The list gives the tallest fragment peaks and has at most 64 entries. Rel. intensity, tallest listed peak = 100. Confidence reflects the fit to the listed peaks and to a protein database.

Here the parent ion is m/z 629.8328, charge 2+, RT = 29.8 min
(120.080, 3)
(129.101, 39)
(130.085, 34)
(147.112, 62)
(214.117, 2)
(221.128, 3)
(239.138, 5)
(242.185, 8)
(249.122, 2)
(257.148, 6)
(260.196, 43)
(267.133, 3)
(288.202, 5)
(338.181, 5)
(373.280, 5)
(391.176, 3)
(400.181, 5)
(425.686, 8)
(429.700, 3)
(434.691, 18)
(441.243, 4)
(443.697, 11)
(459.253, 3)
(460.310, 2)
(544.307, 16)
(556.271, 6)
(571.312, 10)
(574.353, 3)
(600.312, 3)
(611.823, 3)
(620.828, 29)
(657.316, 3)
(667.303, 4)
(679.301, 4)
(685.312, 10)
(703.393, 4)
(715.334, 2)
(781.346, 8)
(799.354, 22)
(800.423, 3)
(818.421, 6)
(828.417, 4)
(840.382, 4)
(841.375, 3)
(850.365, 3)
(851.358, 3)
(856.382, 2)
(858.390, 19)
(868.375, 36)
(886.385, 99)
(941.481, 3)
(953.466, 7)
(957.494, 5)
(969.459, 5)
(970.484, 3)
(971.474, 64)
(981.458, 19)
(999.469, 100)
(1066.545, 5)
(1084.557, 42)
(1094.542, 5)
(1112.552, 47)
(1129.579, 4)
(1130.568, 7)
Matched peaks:
y1-H2O	129.101
y1-NH3	130.085
y1	147.112
y2-H2O	242.185
a2	257.148
y2	260.196
b2-H2O	267.133
y3	373.280
b6-H2O^2	391.176
b6^2	400.181
b7-H2O^2	434.691
b3	441.243
b7^2	443.697
y4	460.310
y9^2	544.307
b4	556.271
y5	574.353
precursor-H2O^2	620.828
a5	657.316
b5-H2O	667.303
b5	685.312
y6	703.393
b6-H2O	781.346
b6	799.354
y7	818.421
a7	858.390
b7-H2O	868.375
b7	886.385
y8-NH3	957.494
a8	971.474
b8-H2O	981.458
b8	999.469
a9	1084.557
b9-H2O	1094.542
b9	1112.552
What it could be:
1) [Acetyl]-ELRDENSLLK: fair

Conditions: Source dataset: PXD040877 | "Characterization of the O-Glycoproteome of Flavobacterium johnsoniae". Taxonomy: Flavobacterium johnsoniae UW101. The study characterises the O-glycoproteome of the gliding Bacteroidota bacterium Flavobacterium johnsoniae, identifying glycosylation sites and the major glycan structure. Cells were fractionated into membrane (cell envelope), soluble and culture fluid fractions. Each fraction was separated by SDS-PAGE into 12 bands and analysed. Conditions of this sample: strain: UW101; material: soluble fraction; extract: SDS-PAGE gel bands, trypsin digest. Enzyme: trypsin. The experiment used Orbitrap Fusion Lumos as its mass spectrometer.